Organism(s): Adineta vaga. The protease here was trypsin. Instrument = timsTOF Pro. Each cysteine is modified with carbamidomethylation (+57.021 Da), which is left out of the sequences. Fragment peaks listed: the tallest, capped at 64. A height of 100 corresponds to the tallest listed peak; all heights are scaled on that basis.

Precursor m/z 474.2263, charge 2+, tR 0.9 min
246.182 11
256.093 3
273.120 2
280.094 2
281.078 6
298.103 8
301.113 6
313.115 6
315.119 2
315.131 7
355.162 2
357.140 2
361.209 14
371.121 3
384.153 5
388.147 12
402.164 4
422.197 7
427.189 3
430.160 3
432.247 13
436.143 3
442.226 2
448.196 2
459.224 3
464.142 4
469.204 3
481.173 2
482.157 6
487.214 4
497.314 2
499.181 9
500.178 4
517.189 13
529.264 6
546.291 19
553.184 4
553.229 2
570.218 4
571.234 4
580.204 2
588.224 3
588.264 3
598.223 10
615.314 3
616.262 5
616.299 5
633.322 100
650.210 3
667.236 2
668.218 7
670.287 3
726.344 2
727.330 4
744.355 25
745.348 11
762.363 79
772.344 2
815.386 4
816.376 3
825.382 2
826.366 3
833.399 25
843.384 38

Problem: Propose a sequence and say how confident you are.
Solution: NAESNADVK
Reliability: 99%

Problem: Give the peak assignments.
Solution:
mz,ion
246.182,y2
273.120,internal SNA
298.103,b3-NH3
301.113,internal NAD
315.131,b3
361.209,y3
384.153,b4-H2O
388.147,internal SNAD
402.164,b4
432.247,y4
499.181,b5-NH3
529.264,y5-NH3
546.291,y5
570.218,b6-NH3
615.314,y6-H2O
616.299,y6-NH3
633.322,y6
744.355,y7-H2O
762.363,y7
815.386,y8-H2O
816.376,y8-NH3
833.399,y8

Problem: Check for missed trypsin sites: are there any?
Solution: No site was missed.

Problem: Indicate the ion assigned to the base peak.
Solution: Peak at m/z 633.322, assigned y6: the last 6 residues (SNADVK), charge 1+.

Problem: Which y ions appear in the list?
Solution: y2, y3, y4, y5, y6, y7 and y8.